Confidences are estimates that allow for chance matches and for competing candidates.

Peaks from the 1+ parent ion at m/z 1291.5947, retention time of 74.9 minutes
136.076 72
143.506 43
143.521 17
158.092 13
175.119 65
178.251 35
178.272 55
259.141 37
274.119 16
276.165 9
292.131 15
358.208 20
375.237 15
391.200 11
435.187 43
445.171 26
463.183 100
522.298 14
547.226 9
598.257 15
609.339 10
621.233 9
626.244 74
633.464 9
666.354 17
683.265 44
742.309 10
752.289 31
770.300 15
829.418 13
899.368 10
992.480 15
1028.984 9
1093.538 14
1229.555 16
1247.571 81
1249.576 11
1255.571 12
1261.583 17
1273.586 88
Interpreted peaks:
  175.119 y1 +R
  276.165 y2 +T
  375.237 y3 +V
  522.298 y4 +F
  609.339 y5 +S
  666.354 y6 +G
  829.418 y7 +Y
  992.480 y8 +Y
  1093.538 y9 +T
  463.183 b4
  626.244 b5 +Y
  683.265 b6 +G
  770.300 b7 +S
  752.289 b7-18
  899.368 b8-18
  435.187 a4
  1273.586 prec-18
  274.119 int(GSF-18)
  292.131 int(GSF)
  391.200 int(GSFV)
  136.076 imm Y
Proposed peptide: [Gln->pyro-Glu]-QSTYYGSFVTR
Match probability: 0.99
Other contenders: -
Share of listed intensity explained: 61%
Cleavages seen: 9 of 10
Protein match: Eukaryotic translation initiation factor 3 subunit H (EIF3H, O15372)
Observed mass: 1290.587 Da
Stretches of unproven order: Q1-S2

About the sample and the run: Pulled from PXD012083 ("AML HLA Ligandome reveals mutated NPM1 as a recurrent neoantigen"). Origin (species): Homo sapiens. Sample details: clinical group: acute myeloid leukemia; extract: HLA-bound peptides (immunoprecipitation). The peptides were measured without protease digestion. Frag. method: HCD.